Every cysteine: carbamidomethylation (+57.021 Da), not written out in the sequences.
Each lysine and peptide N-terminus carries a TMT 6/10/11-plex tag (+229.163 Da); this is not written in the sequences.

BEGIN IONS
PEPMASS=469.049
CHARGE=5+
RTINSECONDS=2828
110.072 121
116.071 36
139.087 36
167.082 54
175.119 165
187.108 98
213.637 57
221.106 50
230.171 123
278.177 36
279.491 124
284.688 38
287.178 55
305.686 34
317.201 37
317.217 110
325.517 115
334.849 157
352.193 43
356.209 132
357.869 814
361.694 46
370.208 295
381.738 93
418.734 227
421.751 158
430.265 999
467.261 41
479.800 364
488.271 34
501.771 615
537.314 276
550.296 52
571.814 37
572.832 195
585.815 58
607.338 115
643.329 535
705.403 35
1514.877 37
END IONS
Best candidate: SHREPPS(ph)PADVPEKTR, near certain
Modifications: phosphorylation on S7
Chemical formula: C92[13C]8H164N27[15N]2O33P
Calculated monoisotopic mass: 2340.1993 Da
Intensity explained: 71%
Cleavages seen: 12 of 15
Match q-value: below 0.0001
Source protein: Phosphofurin acidic cluster sorting protein 2 (Pacs2, Q3V3Q7)
Protein positions: 313-328
Observed mass: 2340.209 Da
Order not shown by the fragments: H2-R3, S7-P8, K14-T15
Annotated peaks: y5++ = 430.265, b7-H3PO4++ = 501.771, b10-H3PO4++ = 643.329, y6++ = 479.800, b4++ = 370.208, y7++ = 537.314, b5++ = 418.734, y8++ = 572.832, y1 = 175.119, y5-NH3++ = 421.751, b5+++ = 279.491, cleaved tag = 230.171, imm(H) = 110.072, y3++ = 317.217, y4++ = 381.738, b9-H3PO4++ = 585.815, y5+++ = 287.178, b8-H3PO4++ = 550.296, b4-NH3++ = 361.694, b6++ = 467.261, b1 = 317.201, b3++ = 305.686

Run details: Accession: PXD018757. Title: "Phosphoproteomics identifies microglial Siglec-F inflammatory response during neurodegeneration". Source organism: Mus musculus. The sample: method: TMT labelled, phosphopeptide enrichment, LC-MS/MS. The proteins underwent trypsin digestion. Fragmentation mode: HCD.